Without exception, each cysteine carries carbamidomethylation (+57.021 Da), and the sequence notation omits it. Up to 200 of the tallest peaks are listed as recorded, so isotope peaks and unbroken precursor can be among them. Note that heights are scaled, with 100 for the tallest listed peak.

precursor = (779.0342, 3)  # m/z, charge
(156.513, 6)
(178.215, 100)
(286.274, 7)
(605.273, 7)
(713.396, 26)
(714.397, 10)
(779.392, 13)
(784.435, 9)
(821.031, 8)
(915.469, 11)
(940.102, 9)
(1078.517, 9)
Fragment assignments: y6 (713.396), y7 (784.435), y8 (915.469), y9 (1078.517), y6+i (714.397)
Candidate: K[GG]AYSFCGTVEYMAPEVVNR
Reliability: 60%
Alternatives: n/a
Measured neutral mass: 2334.081 Da

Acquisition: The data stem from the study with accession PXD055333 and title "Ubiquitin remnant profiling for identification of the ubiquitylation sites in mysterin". Sample species: Homo sapiens. Sample conditions: strain: HEK293T; material: cells; extract: K-ε-GG ubiquitin remnant peptide enrichment. The sample was digested using trypsin. Instrument and fragmentation method: Orbitrap Fusion Lumos, HCD.